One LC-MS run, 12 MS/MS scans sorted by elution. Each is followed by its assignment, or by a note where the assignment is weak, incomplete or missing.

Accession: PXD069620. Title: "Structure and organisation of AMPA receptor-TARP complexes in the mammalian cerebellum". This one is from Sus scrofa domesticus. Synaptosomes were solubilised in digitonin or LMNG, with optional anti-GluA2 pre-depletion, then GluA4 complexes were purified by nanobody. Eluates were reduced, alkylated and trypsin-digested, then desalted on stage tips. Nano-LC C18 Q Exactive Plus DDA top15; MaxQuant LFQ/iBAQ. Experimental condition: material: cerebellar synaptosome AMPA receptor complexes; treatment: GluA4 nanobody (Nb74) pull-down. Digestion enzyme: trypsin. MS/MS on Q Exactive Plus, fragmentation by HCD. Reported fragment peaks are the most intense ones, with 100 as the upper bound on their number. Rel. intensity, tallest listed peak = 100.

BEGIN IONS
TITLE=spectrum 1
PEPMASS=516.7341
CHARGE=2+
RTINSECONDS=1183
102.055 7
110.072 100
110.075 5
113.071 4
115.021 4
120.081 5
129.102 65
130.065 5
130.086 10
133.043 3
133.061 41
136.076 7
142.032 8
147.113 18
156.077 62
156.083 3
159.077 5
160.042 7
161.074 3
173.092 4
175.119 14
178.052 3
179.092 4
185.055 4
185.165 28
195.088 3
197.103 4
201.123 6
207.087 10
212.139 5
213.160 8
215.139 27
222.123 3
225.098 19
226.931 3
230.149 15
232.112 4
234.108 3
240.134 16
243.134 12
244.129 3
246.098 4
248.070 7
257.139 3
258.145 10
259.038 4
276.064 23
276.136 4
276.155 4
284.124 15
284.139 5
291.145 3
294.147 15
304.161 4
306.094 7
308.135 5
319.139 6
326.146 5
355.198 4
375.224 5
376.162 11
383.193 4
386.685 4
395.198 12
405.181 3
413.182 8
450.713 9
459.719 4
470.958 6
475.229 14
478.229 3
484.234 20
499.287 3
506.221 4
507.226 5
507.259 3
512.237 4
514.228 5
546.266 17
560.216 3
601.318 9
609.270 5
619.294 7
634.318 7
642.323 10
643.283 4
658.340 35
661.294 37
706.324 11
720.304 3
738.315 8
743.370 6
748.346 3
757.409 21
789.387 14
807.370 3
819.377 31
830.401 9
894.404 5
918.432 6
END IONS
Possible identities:
1. HSTPWEM[+15.9949]K selected as M+1	0.85
Theoretical neutral mass: 1030.4542 Da
Peak identities:
Imm-H 110.07
y1-H2O 129.10
parent-CH4SO++ 484.23
b2 225.10
y1 147.11
y2 294.15
y2-CH4SO 230.15
y5 706.32
y5-CH4SO 642.32
b2-H2O 207.09
y1-NH3 130.09
y7-CH4SO 830.40
b6 738.32
int. PWE 413.18
Imm-E 102.06
y6-CH4SO 743.37
parent-H2O++ 507.23
b3 326.15
b3-H2O 308.14
int. TPWE 514.23
y7 894.40
y2-H2O 276.14
a2 197.10
int. PWEM[+15.9949] 560.22
y3-H2O 405.18
y6 807.37
b6-H2O 720.30

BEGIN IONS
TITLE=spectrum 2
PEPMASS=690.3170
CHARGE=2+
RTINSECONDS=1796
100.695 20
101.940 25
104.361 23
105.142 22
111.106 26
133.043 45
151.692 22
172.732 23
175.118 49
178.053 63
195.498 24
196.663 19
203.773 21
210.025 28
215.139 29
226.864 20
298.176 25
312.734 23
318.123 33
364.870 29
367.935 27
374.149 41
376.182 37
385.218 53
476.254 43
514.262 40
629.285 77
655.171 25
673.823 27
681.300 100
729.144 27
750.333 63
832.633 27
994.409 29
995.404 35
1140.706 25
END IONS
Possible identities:
1. RLDEDLAAC[+57.0215]C[+57.0215]R selected as M+1	0.60
Peak identities:
parent-NH3++ 681.30
b5 629.29
y6 750.33
b3 385.22
y1 175.12
Imm-C(cam) 133.04
b4 514.26
y8 isotope 995.40
y2-NH3 318.12
y8 994.41

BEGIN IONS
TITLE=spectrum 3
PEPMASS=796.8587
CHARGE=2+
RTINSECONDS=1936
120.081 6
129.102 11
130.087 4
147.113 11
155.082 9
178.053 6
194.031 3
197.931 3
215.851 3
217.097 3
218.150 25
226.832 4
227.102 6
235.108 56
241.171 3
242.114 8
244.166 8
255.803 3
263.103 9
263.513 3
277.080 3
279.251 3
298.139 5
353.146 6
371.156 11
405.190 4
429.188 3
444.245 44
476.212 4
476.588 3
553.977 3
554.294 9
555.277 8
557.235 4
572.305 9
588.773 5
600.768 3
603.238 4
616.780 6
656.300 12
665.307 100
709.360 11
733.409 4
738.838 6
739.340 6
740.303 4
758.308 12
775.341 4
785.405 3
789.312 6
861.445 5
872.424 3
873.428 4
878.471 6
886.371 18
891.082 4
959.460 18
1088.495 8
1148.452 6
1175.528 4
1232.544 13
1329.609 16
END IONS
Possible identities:
1. DFPGSESYHQPEAK selected as M+1	0.99
Theoretical neutral mass: 1590.6951 Da
Taxon: Sus scrofa
Peak identities:
y12++ 665.31
a2 235.11
y4 444.25
y2 218.15
y8 959.46
y12 1329.61
y11 1232.54
y12-H2O++ 656.30
y1-H2O 129.10
y1 147.11
y6 709.36
int. PGSE 371.16
int. PG 155.08
b2 263.10
y5 572.31
y5-H2O 554.29
y5-NH3 555.28
y9 1088.50
int. PGS 242.11
y11++ 616.78
y13++ isotope 739.34
b10 1148.45
y13++ 738.84
Imm-F 120.08
int. PE 227.10
int. PEA 298.14
y1-NH3 130.09
y10 1175.53
y7 isotope 873.43
y7 872.42
int. YHQ 429.19

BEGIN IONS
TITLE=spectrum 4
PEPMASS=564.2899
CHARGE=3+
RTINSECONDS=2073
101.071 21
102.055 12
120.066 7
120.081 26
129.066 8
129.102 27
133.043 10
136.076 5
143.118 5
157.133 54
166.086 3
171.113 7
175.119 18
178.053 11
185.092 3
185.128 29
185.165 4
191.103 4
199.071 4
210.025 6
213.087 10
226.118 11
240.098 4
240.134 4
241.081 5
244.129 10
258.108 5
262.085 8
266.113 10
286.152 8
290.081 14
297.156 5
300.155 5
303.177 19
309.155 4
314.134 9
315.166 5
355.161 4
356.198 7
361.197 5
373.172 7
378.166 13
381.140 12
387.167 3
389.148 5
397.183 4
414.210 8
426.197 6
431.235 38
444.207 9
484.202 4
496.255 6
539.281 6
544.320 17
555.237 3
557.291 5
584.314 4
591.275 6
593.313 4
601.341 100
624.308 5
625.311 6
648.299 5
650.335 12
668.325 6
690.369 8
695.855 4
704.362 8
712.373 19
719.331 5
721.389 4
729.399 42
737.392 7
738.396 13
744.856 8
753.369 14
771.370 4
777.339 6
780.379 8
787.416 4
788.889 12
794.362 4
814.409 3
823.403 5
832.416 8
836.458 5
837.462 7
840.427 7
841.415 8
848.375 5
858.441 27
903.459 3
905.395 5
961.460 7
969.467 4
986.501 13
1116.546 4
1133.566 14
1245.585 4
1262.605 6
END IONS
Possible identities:
1. LADKEFQEQGLQQR selected as M+1	0.99
Theoretical neutral mass: 1688.8482 Da
Peak identities:
y5 601.34
a2 157.13
y6 729.40
y3 431.24
b2 185.13
y7 858.44
Imm-F 120.08
Imm-Q 101.07
y2 303.18
y6-NH3 712.37
y1 175.12
y4 544.32
y12++ 753.37
y9 1133.57
y8 986.50
Imm-E 102.06
y13++ 788.89
int. DK 244.13
int. ADKE 444.21
b6 704.36
y12-NH3++ 744.86
y13-NH3++ 780.38
y2-NH3 286.15
b7 832.42
y7-NH3 841.42
y3-NH3 414.21
int. DKE 373.17
int. GL 171.11
b8 961.46
y7-H2O 840.43
y10 1262.61
b5-H2O 539.28
int. QE 258.11
b3 300.16
b5 557.29
int. GL-CO 143.12
int. ADK 315.17
y8-NH3 969.47
int. DKE-H2O 355.16
y11++ 695.86
int. QE-H2O 240.10
y9-NH3 1116.55
y5-NH3 584.31
y10-NH3 1245.59
b7-H2O 814.41

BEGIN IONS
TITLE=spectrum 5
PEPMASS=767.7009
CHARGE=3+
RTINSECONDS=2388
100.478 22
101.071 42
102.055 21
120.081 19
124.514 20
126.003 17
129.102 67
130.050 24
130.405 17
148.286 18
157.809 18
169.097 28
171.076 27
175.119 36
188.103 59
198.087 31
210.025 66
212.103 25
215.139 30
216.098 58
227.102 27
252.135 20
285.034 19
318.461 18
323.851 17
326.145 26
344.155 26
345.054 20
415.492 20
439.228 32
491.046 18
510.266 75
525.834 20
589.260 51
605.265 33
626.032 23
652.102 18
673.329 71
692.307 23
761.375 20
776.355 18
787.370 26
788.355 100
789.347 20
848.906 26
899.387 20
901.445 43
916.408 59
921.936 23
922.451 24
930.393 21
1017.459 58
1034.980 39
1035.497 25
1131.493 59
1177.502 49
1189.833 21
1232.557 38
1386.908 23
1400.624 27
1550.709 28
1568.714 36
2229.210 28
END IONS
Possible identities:
1. NTQNFKPAPATNTQN[+0.9840]YATYR	0.95
Theoretical neutral mass: 2300.0822 Da
Error: -0.6 ppm
Peak identities:
y6 788.36
y4 510.27
y5 673.33
a2 188.10
y7 916.41
y9 1131.49
y8 1017.46
b2 216.10
b8 901.45
Imm-Q 101.07
y18-NH3++ 1034.98
y10 1232.56
y14 1568.71
y1 175.12
b5 605.27
y3 439.23
b2-H2O 198.09
y14-H2O 1550.71
int. PA 169.10
y12 1400.62
y15++ 848.91
b3-H2O 326.15
b3 344.16
y16++ 922.45
y12-NH3++ 692.31
y7-NH3 899.39
Imm-F 120.08
y14-NH3++ 776.36

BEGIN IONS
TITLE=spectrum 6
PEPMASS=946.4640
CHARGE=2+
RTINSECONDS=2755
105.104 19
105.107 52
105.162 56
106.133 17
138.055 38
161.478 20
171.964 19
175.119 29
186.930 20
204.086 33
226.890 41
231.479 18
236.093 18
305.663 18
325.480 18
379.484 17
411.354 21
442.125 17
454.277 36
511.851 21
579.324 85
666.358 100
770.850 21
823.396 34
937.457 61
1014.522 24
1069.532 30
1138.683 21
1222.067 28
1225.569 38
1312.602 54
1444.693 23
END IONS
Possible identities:
1. IPSRPDISSDEDIQYR selected as M+1	0.90
Theoretical neutral mass: 1889.9119 Da
Peak identities:
b6 666.36
y4 579.32
parent-NH3++ 937.46
b12 1312.60
y10 1225.57
b4 454.28
y6 823.40
y1 175.12

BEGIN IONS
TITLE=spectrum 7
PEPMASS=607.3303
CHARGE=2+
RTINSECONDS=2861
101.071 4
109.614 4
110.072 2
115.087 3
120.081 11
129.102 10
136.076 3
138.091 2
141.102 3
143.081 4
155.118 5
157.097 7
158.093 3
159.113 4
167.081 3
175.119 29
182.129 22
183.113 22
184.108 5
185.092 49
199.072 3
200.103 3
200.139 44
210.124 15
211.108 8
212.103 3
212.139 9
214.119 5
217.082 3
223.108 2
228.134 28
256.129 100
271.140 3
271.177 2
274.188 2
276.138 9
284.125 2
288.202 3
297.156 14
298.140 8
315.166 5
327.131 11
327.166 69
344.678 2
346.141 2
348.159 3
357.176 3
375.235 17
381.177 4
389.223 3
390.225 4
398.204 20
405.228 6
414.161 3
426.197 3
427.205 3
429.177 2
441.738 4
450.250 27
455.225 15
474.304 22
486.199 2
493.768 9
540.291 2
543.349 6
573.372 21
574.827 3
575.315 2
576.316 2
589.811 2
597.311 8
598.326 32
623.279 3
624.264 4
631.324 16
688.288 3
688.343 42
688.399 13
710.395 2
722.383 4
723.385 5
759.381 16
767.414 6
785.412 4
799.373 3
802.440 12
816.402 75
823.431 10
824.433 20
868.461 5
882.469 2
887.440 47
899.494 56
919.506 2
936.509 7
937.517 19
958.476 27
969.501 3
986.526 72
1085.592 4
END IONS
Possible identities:
1. M[+15.9949]KLTFSEAIR selected as M+2	0.85
Theoretical neutral mass: 1210.6380 Da
Peak identities:
y1 175.12
y7 isotope 824.43
y8 isotope 937.52
Imm-F 120.08
y7 823.43
b2 276.14
b2-CH4SO 212.14
y8 936.51
y6 isotope 723.39
y6 722.38
b3 389.22
y2 288.20
y1-NH3 158.09
y5 isotope 576.32
y5 575.32
y2-NH3 271.18

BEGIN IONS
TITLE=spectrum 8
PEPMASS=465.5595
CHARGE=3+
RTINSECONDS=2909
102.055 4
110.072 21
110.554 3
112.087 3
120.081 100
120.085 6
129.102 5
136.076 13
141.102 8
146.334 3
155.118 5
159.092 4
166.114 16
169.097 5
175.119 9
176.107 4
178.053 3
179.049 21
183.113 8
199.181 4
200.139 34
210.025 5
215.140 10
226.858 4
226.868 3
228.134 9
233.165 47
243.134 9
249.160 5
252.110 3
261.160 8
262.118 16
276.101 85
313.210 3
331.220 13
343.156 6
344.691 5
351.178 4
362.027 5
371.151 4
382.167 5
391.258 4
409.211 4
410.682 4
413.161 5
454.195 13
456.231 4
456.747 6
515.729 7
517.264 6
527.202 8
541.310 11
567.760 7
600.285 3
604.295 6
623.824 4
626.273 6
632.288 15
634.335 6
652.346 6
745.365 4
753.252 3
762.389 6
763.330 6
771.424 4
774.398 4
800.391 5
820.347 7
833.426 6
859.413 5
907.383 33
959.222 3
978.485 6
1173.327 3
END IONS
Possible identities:
1. LFNISGHVNHPC[+57.0215]	0.99
Theoretical neutral mass: 1393.6561 Da
Error: +0.4 ppm
Peak identities:
Imm-F 120.08
y2 276.10
a2 233.17
int. NI-CO 200.14
y8 907.38
y1 179.05
Imm-H 110.07
int. FN 262.12
y11-H2O++ 632.29
y8++ 454.20
int. NI 228.13
b2 261.16
y4 527.20
y7 820.35
y10++ 567.76
y6 763.33
y5 626.27
y6++ 382.17
y3 413.16
int. HVN 351.18
y7++ 410.68
int. NH 252.11

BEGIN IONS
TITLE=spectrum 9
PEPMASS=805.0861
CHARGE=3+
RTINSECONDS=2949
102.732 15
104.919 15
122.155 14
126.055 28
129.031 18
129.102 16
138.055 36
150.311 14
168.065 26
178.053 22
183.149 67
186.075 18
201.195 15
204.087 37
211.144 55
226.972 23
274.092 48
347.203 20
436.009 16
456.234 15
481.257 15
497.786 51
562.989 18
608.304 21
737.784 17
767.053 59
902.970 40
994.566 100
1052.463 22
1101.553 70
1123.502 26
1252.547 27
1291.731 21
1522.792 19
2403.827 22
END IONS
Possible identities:
1. LPPGDGAPASEEPSLPPKPVETAR selected as M+1	0.60
Peak identities:
y9 994.57
y22++ 1101.55
a2 183.15
y23+++ 767.05
b2 211.14
y9++ 497.79
y17++ 902.97
y12 1291.73
b7 608.30
y3 347.20

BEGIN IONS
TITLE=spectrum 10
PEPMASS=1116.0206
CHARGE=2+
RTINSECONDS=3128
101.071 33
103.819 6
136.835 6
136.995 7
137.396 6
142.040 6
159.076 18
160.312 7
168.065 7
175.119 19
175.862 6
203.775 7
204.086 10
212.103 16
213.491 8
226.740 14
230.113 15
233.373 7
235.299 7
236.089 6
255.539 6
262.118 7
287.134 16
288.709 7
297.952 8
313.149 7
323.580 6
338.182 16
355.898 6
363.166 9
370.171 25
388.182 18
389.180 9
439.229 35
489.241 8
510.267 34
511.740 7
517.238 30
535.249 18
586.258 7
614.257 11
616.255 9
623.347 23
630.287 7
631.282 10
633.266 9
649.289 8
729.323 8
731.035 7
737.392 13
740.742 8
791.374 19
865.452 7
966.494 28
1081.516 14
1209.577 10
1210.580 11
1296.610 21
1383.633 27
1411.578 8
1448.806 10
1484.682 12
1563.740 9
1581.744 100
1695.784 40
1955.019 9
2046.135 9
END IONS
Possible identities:
1. SAQTFNPTSSQN[+0.9840]TQNLATYR selected as M+1	0.90
Theoretical neutral mass: 2229.0298 Da
Peak identities:
y14 1581.74
y15 1695.78
y3 439.23
y4 510.27
Imm-Q 101.07
b5-H2O 517.24
y8 966.49
y12 1383.63
b4-H2O 370.17
y5 623.35
y11 1296.61
y1 175.12
y14++ 791.37
b2 159.08
b4 388.18
b5 535.25
y2 338.18
int. NP 212.10
b3 287.13
int. QT 230.11
y9 1081.52
y6 737.39
y13 1484.68
y10 isotope 1210.58
y10 1209.58
b6-H2O 631.28
int. PTSSQN[+0.9840] 616.26
y14-H2O 1563.74
int. TFN 363.17
b6 649.29
b7-NH3 729.32
y7 865.45
int. FN 262.12
int. NPT 313.15

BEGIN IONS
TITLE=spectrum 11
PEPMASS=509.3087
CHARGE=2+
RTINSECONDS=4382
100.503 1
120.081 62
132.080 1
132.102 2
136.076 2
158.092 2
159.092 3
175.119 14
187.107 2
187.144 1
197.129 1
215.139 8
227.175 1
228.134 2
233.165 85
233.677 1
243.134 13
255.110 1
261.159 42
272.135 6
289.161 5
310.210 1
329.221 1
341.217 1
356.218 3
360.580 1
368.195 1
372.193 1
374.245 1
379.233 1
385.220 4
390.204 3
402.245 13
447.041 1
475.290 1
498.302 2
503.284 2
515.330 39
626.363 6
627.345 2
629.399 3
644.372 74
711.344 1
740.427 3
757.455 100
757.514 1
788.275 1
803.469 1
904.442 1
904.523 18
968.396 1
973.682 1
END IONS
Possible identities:
1. LFIEILNR	0.99
Theoretical neutral mass: 1016.6019 Da
Error: +1.0 ppm
Peak identities:
y6 757.46
a2 233.17
y5 644.37
Imm-F 120.08
b2 261.16
y4 515.33
y7 904.52
y1 175.12
int. IE 243.13
y3 402.25
int. IE-CO 215.14
y2-NH3 272.14
y5-H2O 626.36
y2 289.16
y3-NH3 385.22
int. IEI 356.22
y6-NH3 740.43
int. FIE 390.20
b4 503.28
y1-NH3 158.09
int. LN 228.13
y5-NH3 627.35
y4-NH3 498.30
y6++ 379.23
b3 374.25
int. FIE-H2O 372.19
int. IL 227.18
a4 475.29
int. ILN 341.22

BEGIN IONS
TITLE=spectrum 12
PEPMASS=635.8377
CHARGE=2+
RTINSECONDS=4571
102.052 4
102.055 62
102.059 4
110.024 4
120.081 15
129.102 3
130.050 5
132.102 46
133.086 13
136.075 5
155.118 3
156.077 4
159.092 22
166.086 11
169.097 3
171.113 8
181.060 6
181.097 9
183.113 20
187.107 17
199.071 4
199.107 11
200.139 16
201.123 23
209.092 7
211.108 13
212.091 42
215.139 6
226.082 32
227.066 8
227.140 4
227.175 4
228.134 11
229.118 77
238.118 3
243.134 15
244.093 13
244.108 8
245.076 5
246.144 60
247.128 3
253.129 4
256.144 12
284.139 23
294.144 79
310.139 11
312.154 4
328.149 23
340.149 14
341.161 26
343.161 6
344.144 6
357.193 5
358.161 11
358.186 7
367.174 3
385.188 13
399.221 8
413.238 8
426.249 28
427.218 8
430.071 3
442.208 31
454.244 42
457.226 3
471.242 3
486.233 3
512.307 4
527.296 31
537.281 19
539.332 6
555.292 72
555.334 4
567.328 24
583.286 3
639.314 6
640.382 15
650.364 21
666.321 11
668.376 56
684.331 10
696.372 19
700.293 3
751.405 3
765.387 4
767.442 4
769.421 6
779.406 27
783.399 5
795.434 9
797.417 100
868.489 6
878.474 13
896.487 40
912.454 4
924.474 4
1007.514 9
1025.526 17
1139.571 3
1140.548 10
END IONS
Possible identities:
1. TPWGIIEVENL	0.99
Theoretical neutral mass: 1269.6605 Da
Error: +0.3 ppm
Peak identities:
b7 797.42
y2-NH3 229.12
b5 555.29
Imm-E 102.06
y2 246.14
b6 668.38
y1 132.10
int. PWGI 454.24
b8 896.49
int. EN-H2O 226.08
a5 527.30
b4 442.21
b7-H2O 779.41
int. PWG 341.16
int. PWGII 567.33
int. PW 284.14
Imm-W 159.09
b6-H2O 650.36
b5-H2O 537.28
int. PWGIIE 696.37
b9 1025.53
a6 640.38
int. IE 243.13
int. EN 244.09
b8-H2O 878.47
b3 385.19
int. PW-CO 256.14
b2 199.11
y2-H2O 228.13
y3-NH3 358.16
b2-H2O 181.10
b9-H2O 1007.51
a2 171.11
int. GIIE 413.24
int. WG 244.11
a8 868.49
a7 769.42
int. VEN 343.16
int. IE-CO 215.14
a3 357.19
int. II 227.18
b3-H2O 367.17
y4-NH3 457.23
b10 1139.57
int. IEVE 471.24